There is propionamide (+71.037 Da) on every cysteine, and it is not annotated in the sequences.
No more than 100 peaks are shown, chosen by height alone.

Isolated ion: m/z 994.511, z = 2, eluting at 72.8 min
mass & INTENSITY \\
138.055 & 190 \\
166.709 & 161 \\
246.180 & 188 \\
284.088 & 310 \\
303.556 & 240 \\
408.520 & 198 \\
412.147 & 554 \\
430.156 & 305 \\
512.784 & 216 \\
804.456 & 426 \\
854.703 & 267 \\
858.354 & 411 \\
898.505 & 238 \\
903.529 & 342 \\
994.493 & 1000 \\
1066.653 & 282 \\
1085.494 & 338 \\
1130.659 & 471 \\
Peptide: (+27.99)-DASQQSNVNLVNAM(+15.99)LLVK, 40%
Identified fragments: 412.147 is b4-H2O, 1130.659 is y10, 804.456 is y7, 858.354 is b8, 903.529 is y8, 1085.494 is b10, 284.088 is b3-H2O, 430.156 is b4, 1066.653 is y10-CH4SO, 246.180 is y2

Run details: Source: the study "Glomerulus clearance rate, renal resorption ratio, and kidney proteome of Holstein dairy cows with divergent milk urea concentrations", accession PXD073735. The sample was obtained from Bos taurus. Proteins were proteolysed with trypsin. What were the spectra measured on? Q Exactive HF.